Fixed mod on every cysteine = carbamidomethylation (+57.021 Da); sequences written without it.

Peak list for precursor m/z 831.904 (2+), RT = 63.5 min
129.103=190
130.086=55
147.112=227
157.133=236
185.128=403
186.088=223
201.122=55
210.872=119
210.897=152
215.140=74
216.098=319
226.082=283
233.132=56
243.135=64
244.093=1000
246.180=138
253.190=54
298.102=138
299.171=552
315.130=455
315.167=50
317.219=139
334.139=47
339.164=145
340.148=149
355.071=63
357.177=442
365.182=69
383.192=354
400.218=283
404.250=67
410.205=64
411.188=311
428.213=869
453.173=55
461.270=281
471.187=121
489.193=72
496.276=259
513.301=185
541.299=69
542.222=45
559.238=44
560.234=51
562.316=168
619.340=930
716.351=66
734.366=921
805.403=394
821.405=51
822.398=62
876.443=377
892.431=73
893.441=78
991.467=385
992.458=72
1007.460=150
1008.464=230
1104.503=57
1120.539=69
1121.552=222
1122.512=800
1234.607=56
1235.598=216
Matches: {"LANEIMDAAN(deam)GTGSAVK": "firm"}
Formula: C68H115N19O27S
Theoretical neutral mass: 1661.7931 Da
Share of listed intensity explained: 79%
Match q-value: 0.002
Measured neutral mass: 1661.793 Da
Order not fixed by the main ion series: L1-A2
Assignments:
mz,ion
129.103,y1-H2O
130.086,y1-NH3
147.112,y1
157.133,a2
185.128,b2
186.088,AN internal
215.140,EI-CO internal
216.098,GTG internal
226.082,NE-H2O internal
243.135,EI internal
244.093,NE internal
246.180,y2
299.171,b3
315.130,ANE internal
315.167,GSAV internal
317.219,y3
339.164,NEI-H2O internal
357.177,NEI internal
400.218,a4
404.250,y4
410.205,b4-H2O
411.188,b4-NH3
428.213,b4
461.270,y5
513.301,a5
541.299,b5
562.316,y6
619.340,y7
716.351,y8-H2O
734.366,y8
805.403,y9
876.443,y10
991.467,y11
1104.503,y12-H2O
1122.512,y12
1235.598,y13

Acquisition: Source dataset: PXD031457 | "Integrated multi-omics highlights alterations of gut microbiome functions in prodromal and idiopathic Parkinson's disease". Digestion enzyme: trypsin. Tandem mass spectra were obtained on Q Exactive HF.